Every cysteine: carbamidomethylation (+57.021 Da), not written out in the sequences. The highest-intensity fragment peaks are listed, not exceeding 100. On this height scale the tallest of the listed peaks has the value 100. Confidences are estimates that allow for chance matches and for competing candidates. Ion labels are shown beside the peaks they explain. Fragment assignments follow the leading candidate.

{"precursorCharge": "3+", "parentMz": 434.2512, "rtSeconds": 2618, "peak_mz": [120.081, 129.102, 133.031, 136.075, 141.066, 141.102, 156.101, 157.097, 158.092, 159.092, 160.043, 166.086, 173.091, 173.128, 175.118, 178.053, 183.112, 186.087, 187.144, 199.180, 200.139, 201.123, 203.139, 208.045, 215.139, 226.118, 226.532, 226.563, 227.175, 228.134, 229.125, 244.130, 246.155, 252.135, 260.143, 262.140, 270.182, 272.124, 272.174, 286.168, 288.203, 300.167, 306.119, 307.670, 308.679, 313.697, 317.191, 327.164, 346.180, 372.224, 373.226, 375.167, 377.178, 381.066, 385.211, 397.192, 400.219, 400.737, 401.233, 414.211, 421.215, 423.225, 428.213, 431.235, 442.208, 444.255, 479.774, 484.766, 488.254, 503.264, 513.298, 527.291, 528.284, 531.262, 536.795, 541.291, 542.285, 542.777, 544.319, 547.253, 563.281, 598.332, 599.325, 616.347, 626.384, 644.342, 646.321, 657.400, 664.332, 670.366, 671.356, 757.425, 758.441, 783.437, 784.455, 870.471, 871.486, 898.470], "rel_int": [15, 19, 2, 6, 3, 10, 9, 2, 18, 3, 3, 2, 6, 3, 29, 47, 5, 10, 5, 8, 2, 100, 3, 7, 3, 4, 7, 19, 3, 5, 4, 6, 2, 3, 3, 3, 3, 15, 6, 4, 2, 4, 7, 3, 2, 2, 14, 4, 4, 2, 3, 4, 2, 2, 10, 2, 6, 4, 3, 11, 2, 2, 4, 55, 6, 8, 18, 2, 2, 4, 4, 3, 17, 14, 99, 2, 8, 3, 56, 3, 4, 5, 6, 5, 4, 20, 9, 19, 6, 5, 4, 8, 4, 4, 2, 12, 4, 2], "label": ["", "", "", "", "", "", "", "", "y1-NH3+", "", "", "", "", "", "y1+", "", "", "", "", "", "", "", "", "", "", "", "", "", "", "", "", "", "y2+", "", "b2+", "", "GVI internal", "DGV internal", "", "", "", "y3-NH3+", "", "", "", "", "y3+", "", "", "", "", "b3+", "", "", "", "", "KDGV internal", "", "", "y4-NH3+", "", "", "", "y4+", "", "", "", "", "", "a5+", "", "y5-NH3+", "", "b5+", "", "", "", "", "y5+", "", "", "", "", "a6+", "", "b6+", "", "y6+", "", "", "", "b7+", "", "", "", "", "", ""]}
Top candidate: MKDGVIIINAAR, confident
Elemental formula: C56H101N17O16S
Calculated monoisotopic mass: 1299.7333 Da
Precursor error: -1.2 ppm
Share of listed intensity explained: 32%
Backbone bonds with an ion: 9 of 11
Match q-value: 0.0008
Source protein: Phosphoglycerate dehydrogenase-like oxidoreductase (Ferpe_0341, H9UAD9)
Position in protein: 216-227
Protein's organism: Fervidobacterium pennivorans
Measured neutral mass: 1299.732 Da

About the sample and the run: Species sampled: Fervidobacterium pennivorans DSM 9078. The sample: strain: DSM 9078; genome: CP003260. Proteolysis was carried out with trypsin. Measured on Orbitrap Exploris 480.